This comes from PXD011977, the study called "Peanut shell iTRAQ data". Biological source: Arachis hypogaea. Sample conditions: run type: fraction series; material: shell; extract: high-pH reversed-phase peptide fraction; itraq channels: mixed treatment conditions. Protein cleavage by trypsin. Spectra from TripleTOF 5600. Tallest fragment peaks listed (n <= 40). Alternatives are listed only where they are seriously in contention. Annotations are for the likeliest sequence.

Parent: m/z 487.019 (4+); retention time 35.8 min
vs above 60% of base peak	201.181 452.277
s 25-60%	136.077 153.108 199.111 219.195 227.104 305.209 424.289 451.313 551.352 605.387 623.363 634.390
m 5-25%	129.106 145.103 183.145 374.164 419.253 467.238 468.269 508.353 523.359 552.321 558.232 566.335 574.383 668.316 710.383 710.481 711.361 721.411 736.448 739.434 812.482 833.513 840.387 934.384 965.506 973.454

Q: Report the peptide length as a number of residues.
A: The peptide has 12 residues.

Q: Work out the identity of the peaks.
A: 305.209: intact tag, 424.289: a1, 451.313: y1, 452.277: b1, 523.359: a2, 551.352: b2, 566.335: y2, 623.363: y3, 634.390: b3-H2O, 721.411: b4-H2O, 736.448: y4, 739.434: b4, 833.513: y5, 965.506: b6

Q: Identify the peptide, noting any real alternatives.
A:
  [iTRAQ8plex]-FVTSPEFPLGDK[iTRAQ8plex] 0.99

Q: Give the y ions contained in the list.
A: y1, y2, y3, y4 and y5.